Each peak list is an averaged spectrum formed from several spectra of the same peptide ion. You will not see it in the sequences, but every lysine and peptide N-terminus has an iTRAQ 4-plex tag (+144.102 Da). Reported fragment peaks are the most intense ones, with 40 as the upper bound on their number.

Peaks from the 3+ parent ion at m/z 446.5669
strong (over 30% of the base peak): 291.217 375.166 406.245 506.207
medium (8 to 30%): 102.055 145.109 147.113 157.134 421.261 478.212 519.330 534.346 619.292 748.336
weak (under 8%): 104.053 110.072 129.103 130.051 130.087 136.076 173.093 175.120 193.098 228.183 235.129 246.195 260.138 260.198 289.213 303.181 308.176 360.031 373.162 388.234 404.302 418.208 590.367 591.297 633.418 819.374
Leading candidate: DDMLEAIDK
Confidence in the match: 99%
Modifications: only the fixed ones
Molecular formula: C51[13C]6H96N12[15N]2O20S
Monoisotopic mass: 1336.6788 Da
Bonds covered: 8 of 8
What each peak is:
102.055: imm. E
104.053: imm. M
145.109: tag ion
260.138: b(1)
291.217: y(1)
375.166: b(2)
388.234: y(2)-H2O
406.245: y(2)
478.212: a(3)
506.207: b(3)
519.330: y(3)
590.367: y(4)
591.297: a(4)
619.292: b(4)
748.336: b(5)
819.374: b(6)

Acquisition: Source organism: Plasmodium falciparum. For these spectra the fragmentation method was HCD.